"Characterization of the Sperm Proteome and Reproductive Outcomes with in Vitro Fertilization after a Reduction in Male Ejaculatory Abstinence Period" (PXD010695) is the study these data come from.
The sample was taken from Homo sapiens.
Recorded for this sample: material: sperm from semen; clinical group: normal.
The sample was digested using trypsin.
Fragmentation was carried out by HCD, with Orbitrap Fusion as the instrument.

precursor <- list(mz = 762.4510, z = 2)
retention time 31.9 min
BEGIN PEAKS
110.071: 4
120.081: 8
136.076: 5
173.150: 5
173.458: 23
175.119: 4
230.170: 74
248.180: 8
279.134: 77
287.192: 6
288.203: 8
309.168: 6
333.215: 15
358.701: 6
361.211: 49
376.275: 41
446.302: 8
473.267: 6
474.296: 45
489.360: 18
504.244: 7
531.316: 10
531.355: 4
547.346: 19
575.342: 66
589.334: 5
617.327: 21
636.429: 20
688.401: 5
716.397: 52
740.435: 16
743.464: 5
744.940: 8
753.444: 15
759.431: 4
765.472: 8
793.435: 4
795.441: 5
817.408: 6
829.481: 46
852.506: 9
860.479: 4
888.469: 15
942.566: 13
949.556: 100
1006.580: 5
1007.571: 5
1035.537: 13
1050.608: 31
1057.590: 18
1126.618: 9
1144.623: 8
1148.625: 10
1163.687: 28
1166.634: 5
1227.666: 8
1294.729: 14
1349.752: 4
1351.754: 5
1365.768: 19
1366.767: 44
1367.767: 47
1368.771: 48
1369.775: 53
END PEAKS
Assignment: [TMT6plex]-MLTPSEFLK[TMT6plex]
Assignment confidence: very high
Other contenders: none
Elemental formula: C65[13C]8H120N12[15N]2O18S; Error: +2.6 ppm; Explained intensity: 48%; Species: Homo sapiens; Precursor neutral mass: 1522.887 Da; Order taken from the database: none
Interpreted peaks:
BEGIN PEAKS
110.071: 4 "unknown"
120.081: 8 "Imm-F"
136.076: 5 "unknown"
173.150: 5 "unknown"
173.458: 23 "unknown"
175.119: 4 "unknown"
230.170: 74 "intact tag"
248.180: 8 "unknown"
279.134: 77 "unknown"
287.192: 6 "unknown"
288.203: 8 "unknown"
309.168: 6 "unknown"
333.215: 15 "a1"
358.701: 6 "unknown"
361.211: 49 "b1"
376.275: 41 "y1"
446.302: 8 "a2"
473.267: 6 "unknown"
474.296: 45 "b2"
489.360: 18 "y2"
504.244: 7 "unknown"
531.316: 10 "unknown"
531.355: 4 "unknown"
547.346: 19 "a3"
575.342: 66 "b3"
589.334: 5 "unknown"
617.327: 21 "unknown"
636.429: 20 "y3"
688.401: 5 "unknown"
716.397: 52 "unknown"
740.435: 16 "unknown"
743.464: 5 "unknown"
744.940: 8 "unknown"
753.444: 15 "parent-H2O²⁺"
759.431: 4 "b5"
765.472: 8 "y4"
793.435: 4 "unknown"
795.441: 5 "unknown"
817.408: 6 "unknown"
829.481: 46 "unknown"
852.506: 9 "y5"
860.479: 4 "a6"
888.469: 15 "b6"
942.566: 13 "unknown"
949.556: 100 "y6"
1006.580: 5 "unknown"
1007.571: 5 "unknown"
1035.537: 13 "b7"
1050.608: 31 "y7"
1057.590: 18 "unknown"
1126.618: 9 "unknown"
1144.623: 8 "unknown"
1148.625: 10 "b8"
1163.687: 28 "y8"
1166.634: 5 "unknown"
1227.666: 8 "unknown"
1294.729: 14 "unknown"
1349.752: 4 "unknown"
1351.754: 5 "unknown"
1365.768: 19 "unknown"
1366.767: 44 "unknown"
1367.767: 47 "unknown"
1368.771: 48 "unknown"
1369.775: 53 "unknown"
END PEAKS